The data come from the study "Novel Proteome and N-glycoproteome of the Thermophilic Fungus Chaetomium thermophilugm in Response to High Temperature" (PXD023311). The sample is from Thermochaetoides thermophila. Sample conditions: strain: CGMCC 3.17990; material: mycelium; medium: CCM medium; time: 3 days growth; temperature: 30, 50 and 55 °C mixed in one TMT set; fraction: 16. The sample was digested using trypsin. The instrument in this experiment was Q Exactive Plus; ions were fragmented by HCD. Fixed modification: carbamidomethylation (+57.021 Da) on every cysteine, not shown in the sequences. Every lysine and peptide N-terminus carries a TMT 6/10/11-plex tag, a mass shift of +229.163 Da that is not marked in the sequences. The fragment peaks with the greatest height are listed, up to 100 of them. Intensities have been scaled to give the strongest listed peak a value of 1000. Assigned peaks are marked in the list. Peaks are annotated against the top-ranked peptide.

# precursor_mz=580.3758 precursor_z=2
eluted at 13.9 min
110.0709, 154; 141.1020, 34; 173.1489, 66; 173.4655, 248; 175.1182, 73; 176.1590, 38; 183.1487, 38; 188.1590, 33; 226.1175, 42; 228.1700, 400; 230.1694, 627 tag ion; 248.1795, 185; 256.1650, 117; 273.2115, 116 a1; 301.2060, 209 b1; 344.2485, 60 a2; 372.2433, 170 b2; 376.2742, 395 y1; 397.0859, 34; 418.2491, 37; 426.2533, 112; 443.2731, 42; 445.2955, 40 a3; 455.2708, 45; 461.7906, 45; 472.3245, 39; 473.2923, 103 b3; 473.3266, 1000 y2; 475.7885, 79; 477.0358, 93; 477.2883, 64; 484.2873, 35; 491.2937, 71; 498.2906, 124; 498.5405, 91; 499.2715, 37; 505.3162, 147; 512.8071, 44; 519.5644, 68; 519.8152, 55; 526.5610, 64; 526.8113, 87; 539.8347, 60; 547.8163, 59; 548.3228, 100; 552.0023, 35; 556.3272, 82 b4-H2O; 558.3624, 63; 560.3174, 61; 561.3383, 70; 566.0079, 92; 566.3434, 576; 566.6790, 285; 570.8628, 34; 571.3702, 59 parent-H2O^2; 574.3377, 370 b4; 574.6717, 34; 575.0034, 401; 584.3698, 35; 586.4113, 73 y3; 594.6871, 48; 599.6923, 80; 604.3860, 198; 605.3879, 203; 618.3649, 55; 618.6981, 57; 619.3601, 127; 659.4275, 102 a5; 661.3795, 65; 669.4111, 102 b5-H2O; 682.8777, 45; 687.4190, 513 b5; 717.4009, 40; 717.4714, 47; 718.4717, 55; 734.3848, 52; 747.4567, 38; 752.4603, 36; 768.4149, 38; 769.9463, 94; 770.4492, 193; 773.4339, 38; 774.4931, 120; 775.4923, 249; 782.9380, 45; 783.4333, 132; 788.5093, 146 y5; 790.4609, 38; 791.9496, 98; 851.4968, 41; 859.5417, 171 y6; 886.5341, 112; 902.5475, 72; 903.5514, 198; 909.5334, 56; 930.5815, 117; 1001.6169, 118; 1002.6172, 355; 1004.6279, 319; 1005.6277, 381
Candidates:
#1 AATTIPK: 0.98
Calculated monoisotopic mass: 1158.7378 Da
Matched intensity: 33%
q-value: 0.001
Taxon: Chaetomium thermophilum
Measured neutral mass: 1158.737 Da